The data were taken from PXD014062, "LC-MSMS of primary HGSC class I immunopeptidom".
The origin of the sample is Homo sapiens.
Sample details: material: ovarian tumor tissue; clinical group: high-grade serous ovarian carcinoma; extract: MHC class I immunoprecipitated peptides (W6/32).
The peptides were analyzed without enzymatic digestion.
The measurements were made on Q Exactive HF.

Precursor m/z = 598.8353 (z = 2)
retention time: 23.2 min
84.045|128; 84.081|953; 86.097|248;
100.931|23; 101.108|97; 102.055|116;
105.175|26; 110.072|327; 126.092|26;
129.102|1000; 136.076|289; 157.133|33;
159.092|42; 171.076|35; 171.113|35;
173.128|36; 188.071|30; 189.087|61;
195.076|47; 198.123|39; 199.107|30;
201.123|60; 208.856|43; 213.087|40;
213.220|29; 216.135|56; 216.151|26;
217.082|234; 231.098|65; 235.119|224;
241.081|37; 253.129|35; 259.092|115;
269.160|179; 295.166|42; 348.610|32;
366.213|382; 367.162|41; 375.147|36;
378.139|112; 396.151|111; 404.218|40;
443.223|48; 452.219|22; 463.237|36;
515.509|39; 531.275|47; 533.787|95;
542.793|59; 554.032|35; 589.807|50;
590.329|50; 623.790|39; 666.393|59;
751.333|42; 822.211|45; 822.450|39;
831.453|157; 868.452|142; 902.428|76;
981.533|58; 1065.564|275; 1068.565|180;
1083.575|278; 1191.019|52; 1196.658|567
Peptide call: KSLSDTAKPHI
Confidence: 0.99
PTMs: none; Calculated mass: 1195.6561 Da; Explained intensity: 48%; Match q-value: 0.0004; Protein match: Krueppel-like factor 10 (KLF10, Q13118); Location: 120-130; Residues whose order the peaks leave open: S4-D5, T6-K8
Ions assigned: 84.081 is immonium K-NH3; 86.097 is immonium L/I; 101.108 is a1+; 110.072 is immonium H; 198.123 is b2-H2O+; 199.107 is b2-NH3+; 216.135 is b2+; 269.160 is y2+; 366.213 is y3+; 375.147 is internal SDTA; 531.275 is b5+; 666.393 is y6+; 831.453 is b8+; 868.452 is y8+; 981.533 is y9+; 1065.564 is b10+; 1068.565 is y10+; 1196.658 is parent+